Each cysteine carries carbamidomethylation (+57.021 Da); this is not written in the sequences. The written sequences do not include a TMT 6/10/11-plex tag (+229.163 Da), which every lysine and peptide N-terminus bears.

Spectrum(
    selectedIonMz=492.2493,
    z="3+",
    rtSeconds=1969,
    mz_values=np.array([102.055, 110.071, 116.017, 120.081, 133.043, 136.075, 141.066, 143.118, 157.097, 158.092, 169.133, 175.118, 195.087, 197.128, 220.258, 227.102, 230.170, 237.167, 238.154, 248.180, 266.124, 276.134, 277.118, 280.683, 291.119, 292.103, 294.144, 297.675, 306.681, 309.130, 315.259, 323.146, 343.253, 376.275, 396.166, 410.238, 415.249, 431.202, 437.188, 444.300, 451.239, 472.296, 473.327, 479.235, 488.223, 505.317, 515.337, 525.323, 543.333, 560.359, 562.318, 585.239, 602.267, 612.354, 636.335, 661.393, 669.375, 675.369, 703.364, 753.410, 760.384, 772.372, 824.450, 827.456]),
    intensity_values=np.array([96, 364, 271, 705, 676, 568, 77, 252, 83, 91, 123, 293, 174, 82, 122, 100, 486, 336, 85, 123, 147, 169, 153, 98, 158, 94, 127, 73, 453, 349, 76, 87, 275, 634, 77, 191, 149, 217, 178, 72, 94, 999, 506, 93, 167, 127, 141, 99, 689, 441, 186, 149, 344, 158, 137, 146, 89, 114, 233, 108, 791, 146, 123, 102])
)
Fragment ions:
| m/z | ion |
|---|---|
| 294.144 | y2 +QF |
| 431.202 | y3 +H |
| 488.223 | y4 +G |
| 602.267 | y5 +N |
| 772.372 | y7 +GL |
| 343.253 | b1 +L |
| 472.296 | b2 +E |
| 543.333 | b3 +A |
| 703.364 | b4 +C |
| 760.384 | b5 +G |
| 276.134 | y2-H2O |
| 277.118 | y2-NH3 |
| 585.239 | y5-NH3 |
| 525.323 | b3-H2O |
| 315.259 | a1 |
| 444.300 | a2 |
| 515.337 | a3 |
| 675.369 | a4 |
| 309.130 | int. NGH |
| 323.146 | int. GHQ |
| 437.188 | int. NGHQ |
| 102.055 | imm(E) |
| 110.071 | imm(H) |
| 120.081 | imm(F) |
| 133.043 | imm(C(cam)) |
| 230.170 | cleaved tag |
Best match: LEACGLNGHQF (very strong)
Modified residues: only the fixed ones; Theoretical neutral mass: 1473.7237 Da; Share of listed intensity explained: 52%; Backbone bonds with an ion: 9 of 10; Organism: Oceanidesulfovibrio marinus; Termini: one end was not made by the enzyme

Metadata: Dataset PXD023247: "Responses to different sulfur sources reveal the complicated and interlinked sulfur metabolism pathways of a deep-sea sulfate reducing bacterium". Sampled organism(s): Oceanidesulfovibrio marinus. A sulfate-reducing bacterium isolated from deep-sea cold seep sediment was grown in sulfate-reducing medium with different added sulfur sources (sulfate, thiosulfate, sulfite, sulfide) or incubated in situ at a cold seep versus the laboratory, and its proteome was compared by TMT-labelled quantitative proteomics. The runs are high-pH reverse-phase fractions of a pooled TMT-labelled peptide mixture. Cleavage enzyme: trypsin. Fragment spectra were generated by HCD and measured on Q Exactive Plus.